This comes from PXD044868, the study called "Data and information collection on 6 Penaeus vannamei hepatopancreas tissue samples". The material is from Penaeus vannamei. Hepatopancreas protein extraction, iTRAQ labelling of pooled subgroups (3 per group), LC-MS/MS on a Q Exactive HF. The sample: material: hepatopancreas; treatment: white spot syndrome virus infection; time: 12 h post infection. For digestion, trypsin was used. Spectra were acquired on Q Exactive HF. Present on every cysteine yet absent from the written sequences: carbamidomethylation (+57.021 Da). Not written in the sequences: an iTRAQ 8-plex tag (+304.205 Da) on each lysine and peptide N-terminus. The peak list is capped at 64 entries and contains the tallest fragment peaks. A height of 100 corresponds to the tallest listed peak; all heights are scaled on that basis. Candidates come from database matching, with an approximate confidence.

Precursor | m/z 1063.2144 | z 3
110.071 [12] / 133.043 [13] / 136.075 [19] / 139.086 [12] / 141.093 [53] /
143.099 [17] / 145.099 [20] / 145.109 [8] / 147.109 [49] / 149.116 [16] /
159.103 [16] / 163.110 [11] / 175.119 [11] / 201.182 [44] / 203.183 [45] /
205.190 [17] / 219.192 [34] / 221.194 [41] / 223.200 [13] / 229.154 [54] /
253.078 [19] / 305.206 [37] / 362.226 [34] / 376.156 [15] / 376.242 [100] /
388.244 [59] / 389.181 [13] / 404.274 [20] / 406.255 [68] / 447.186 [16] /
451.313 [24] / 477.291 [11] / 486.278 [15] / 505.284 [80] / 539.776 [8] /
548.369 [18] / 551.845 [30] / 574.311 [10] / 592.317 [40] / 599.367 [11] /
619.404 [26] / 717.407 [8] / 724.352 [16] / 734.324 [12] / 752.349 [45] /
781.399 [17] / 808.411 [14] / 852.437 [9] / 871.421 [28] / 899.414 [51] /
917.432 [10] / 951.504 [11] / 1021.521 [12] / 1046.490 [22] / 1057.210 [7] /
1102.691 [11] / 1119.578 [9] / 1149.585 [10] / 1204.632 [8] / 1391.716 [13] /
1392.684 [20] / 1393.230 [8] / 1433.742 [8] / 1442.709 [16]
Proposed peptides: {"TPYDAVALNENFDESDIRVDAPK": "90%"}
Chemical formula: C126[13C]14H219N35[15N]2O47
Calculated monoisotopic mass: 3186.6294 Da
Protein match: VWFA domain-containing protein (C7M84_015310, A0A423SR26)
Protein positions: 80-102
Order not fixed by the main ion series: P2-D4, A7-D16, I17-D20
Identified fragments: 136.075 imm. Y | 406.255 b1 | 451.313 y1 | 548.369 y2 | 551.845 y7++ | 619.404 y3 | 781.399 b4 | 852.437 b5 | 951.504 b6 | 1057.210 prec-H2O+++ | 1102.691 y7